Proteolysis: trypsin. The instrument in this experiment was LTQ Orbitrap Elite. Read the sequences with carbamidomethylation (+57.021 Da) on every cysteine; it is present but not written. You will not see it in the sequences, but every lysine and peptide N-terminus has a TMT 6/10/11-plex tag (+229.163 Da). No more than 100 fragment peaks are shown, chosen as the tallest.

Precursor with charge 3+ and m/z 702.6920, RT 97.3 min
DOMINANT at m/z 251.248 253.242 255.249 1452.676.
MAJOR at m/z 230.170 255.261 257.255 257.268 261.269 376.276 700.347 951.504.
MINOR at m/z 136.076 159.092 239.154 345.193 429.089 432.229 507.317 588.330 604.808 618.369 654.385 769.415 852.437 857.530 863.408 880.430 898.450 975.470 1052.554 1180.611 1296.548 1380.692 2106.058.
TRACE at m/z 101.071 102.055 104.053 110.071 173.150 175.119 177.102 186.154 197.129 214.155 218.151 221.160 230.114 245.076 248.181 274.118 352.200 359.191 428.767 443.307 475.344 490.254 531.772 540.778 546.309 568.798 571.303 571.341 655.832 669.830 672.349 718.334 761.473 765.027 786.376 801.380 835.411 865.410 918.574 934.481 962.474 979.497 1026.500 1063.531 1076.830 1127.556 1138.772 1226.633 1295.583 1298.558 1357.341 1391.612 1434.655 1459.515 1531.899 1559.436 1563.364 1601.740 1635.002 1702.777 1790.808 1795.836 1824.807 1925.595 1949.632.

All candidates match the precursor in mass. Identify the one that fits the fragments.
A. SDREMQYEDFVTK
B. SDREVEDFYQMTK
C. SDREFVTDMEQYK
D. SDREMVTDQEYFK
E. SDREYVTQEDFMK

E = SDREYVTQEDFMK. Matched ions (b and y): 4 for A, 4 for B, 4 for C, 4 for D and 17 for E.

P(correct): 0.99
Annotated peaks: imm. Q (101.071) | imm. E (102.055) | imm. M (104.053) | imm. Y (136.076) | cleaved tag (230.170) | b4^2 (359.191) | y1 (376.276) | b2 (432.229) | b6^2 (490.254) | y2 (507.317) | b7-H2O^2 (531.772) | b7^2 (540.778) | b3-NH3 (571.303) | b3 (588.330) | b8^2 (604.808) | y3 (654.385) | b4-NH3 (700.347) | b10-NH3^2 (718.334) | y4 (769.415) | a5 (852.437) | b5-NH3 (863.408) | b5 (880.430) | y5 (898.450) | a6 (951.504) | b6-NH3 (962.474) | b6 (979.497) | y6 (1026.500) | b7-NH3 (1063.531) | y7 (1127.556) | y8 (1226.633) | b10-H2O (1434.655) | b10 (1452.676) | prec (2106.058)